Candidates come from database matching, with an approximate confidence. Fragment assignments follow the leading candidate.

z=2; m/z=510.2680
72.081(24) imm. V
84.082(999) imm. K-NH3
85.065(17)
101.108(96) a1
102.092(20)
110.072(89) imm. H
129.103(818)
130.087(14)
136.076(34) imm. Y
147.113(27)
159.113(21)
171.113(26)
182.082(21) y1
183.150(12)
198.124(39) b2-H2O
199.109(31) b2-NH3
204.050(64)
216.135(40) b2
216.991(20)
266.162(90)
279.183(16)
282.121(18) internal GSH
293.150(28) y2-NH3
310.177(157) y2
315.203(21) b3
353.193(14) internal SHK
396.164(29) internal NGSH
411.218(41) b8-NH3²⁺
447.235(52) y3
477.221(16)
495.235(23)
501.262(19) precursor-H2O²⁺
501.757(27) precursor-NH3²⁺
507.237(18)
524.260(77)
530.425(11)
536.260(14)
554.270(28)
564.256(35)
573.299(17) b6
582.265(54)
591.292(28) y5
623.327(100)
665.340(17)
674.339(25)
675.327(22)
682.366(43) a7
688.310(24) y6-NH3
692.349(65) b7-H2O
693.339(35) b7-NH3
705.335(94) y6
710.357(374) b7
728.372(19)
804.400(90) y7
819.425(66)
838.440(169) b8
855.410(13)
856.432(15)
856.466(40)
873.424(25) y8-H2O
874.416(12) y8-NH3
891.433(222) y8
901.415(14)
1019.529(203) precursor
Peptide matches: {"KSVNGSHKY": "near certain"}
Modifications: none
Formula: C44H70N14O14
Monoisotopic mass: 1018.5196 Da
Explained intensity: 64%
Bonds covered: 7 of 8
Organism: Homo sapiens
Measured neutral mass: 1018.521 Da
Stretches of unproven order: G5-S6

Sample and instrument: The biological source of the sample is Homo sapiens. The sample: extract: MHC class I immunoprecipitated peptides. Data were acquired on peptides that had not been treated with a protease. The mass spectrometer was orbitrap.